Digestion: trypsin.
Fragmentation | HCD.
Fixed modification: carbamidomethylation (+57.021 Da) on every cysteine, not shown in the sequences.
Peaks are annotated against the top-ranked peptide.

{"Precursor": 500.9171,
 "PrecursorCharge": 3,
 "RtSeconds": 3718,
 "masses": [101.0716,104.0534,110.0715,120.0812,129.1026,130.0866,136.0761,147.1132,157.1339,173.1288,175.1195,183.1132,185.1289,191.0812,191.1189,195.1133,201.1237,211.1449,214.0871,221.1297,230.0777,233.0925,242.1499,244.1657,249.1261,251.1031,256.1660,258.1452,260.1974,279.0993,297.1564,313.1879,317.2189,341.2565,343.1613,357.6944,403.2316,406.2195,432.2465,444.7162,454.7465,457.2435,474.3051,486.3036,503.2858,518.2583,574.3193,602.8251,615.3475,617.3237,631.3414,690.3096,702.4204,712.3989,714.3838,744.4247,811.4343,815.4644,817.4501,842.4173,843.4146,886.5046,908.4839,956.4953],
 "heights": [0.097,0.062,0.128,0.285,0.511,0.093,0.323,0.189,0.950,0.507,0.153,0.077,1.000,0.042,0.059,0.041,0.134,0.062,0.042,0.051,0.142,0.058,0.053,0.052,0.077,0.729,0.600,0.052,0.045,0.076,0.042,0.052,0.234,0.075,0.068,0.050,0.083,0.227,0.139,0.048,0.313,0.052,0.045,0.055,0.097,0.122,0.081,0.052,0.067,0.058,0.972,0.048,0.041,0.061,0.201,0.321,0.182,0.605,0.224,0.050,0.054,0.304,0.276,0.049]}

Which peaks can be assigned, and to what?
175.1195: y1 +R; 403.2316: y3 +LD; 518.2583: y4 +D; 617.3237: y5 +V; 714.3838: y6 +P; 357.6944: y6^2; 811.4343: y7 +P; 406.2195: y7^2; 908.4839: y8 +P; 454.7465: y8^2; 279.0993: b2 +DY; 690.3096: b6; 602.8251: y11-18^2; 251.1031: a2; 136.0761: imm. Y

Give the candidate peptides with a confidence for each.
DYEGKPPPVDLDR, probability 99%

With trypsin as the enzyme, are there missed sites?
There are none.